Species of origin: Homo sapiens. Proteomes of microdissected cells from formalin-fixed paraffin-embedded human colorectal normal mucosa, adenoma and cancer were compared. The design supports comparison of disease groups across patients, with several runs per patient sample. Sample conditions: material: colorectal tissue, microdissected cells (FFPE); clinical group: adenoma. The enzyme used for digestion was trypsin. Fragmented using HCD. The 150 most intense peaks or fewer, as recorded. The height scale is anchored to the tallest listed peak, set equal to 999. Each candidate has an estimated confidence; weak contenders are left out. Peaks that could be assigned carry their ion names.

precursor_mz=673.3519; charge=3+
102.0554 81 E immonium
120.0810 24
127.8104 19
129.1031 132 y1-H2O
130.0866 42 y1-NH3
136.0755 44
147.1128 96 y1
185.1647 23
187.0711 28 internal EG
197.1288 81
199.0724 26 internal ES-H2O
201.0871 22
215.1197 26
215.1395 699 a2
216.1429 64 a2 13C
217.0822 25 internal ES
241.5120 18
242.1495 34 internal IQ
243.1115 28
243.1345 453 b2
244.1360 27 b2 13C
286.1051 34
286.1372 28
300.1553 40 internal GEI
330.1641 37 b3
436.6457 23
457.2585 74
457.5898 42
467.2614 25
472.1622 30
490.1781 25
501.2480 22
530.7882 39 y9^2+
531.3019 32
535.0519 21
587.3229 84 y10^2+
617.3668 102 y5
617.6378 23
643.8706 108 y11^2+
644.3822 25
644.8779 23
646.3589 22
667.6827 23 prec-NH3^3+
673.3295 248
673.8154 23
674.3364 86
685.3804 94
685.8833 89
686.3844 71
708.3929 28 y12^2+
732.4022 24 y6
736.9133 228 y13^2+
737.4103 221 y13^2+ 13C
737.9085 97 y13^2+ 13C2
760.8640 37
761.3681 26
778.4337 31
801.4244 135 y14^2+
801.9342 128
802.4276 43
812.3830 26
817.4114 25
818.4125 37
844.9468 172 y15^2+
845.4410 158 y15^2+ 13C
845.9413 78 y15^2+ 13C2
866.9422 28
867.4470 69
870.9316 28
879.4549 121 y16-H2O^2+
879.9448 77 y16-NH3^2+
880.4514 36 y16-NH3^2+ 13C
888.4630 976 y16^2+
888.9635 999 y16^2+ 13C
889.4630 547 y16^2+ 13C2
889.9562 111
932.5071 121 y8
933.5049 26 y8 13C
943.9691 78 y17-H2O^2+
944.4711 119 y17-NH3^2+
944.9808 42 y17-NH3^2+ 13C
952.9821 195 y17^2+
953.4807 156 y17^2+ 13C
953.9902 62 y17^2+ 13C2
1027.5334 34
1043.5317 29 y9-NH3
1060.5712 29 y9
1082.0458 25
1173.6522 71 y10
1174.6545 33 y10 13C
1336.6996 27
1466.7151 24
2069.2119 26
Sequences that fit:
- LESSEGEIIQTVDRQSVK (confidence 0.99)
Modified residues: none; Molecular formula: C84H144N24O33; Cleavages seen: 13 of 17